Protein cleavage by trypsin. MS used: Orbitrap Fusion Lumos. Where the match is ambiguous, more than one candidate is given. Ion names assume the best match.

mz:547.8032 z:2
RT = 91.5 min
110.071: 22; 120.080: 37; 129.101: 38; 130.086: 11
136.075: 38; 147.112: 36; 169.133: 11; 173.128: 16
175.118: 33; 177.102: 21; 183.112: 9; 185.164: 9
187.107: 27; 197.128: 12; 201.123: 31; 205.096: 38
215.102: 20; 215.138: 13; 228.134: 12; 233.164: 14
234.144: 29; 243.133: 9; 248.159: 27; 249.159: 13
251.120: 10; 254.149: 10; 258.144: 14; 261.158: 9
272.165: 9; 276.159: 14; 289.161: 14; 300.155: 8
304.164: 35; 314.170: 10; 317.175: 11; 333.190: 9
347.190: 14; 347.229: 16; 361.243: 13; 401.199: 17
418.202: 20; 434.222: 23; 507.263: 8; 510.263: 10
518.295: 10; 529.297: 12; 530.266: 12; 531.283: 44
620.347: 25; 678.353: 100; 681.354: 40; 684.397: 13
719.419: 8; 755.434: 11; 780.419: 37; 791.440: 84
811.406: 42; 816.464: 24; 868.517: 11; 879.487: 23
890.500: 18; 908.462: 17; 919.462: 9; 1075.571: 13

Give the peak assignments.
120.080 [imm F], 175.118 [y1], 177.102 [a2], 205.096 [b2], 289.161 [y3], 300.155 [int(IEG)], 304.164 [b3], 418.202 [y4], 531.283 [y5], 678.353 [y6], 791.440 [y7], 890.500 [y8]

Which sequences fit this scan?
GFVLFIEGGR (confident, 99%)

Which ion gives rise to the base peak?
Ion: y6. m/z: 678.353. Corresponds to the last 6 residues (FIEGGR), charge 1+.

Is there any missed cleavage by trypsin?
No.

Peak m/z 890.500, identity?
The peak at m/z 890.500 is the ion y8, which here means the last 8 residues (VLFIEGGR), charge 1+.

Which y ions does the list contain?
y1, y3, y4, y5, y6, y7 and y8.